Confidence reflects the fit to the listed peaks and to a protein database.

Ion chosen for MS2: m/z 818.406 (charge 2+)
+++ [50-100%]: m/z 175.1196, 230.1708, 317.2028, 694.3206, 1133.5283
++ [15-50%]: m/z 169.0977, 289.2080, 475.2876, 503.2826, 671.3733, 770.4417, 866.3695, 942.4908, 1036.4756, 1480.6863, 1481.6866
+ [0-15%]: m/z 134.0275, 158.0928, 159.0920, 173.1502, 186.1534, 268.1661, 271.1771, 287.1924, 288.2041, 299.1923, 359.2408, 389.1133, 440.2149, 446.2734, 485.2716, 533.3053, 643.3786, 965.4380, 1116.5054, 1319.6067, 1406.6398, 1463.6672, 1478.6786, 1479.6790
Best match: none found
Observed mass: 1634.797 Da

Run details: This one is from Mus musculus. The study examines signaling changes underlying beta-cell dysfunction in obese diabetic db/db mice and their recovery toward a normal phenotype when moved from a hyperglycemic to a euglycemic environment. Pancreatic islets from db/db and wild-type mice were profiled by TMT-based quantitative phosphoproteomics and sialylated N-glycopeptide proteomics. Sample conditions: strain: C57BL/6J; material: pancreatic islets.